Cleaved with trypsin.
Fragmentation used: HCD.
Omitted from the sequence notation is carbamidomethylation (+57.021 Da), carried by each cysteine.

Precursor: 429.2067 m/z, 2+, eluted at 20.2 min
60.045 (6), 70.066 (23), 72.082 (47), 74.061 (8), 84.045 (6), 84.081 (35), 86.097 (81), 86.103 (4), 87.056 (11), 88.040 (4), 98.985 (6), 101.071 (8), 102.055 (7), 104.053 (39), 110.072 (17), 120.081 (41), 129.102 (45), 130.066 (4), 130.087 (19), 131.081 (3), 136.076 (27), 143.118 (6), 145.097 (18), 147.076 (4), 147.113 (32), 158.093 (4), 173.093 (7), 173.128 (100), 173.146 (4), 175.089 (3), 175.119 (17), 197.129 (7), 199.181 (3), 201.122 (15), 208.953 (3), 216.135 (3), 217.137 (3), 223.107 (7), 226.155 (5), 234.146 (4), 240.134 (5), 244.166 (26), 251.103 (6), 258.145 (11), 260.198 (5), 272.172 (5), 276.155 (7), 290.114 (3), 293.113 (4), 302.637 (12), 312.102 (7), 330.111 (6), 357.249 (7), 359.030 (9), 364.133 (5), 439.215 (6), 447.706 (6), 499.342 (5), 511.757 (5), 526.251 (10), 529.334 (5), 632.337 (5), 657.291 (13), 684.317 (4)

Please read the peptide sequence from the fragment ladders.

From precursor m/z 429.2067 and charge 2+, the neutral mass comes to 856.399 Da.

Here is the y series, read from the C-terminus and starting from water plus a proton (19.018):
y1 147.113: +128.095 = K
y2 276.155: +129.042 = E
y3 439.215: +163.060 = Y
y4 526.251: +87.036 = S
y5 657.291: +131.040 = M
Gap from the last y ion to MH+: 200.12 = possibly L/I + S, or T + V (order not shown)

Putting the steps together: [200.12]MSYEK. This is not a full sequence.

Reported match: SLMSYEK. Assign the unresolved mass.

- SL: calculated 200.116, observed 200.12
Whole peptide: calculated 856.400 Da, measured 856.399.

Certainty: secure, 99%
Peak identities:
mz,ion
147.11,y1
276.16,y2
439.22,y3
526.25,y4
657.29,y5
201.12,b2
129.10,y1-H2O
130.09,y1-NH3
258.15,y2-H2O
60.05,a1
173.13,a2
223.11,int SY-CO
251.10,int SY
293.11,int YE
84.05,immonium E-H2O
84.08,immonium K-NH3
86.10,immonium L/I
102.06,immonium E
104.05,immonium M
136.08,immonium Y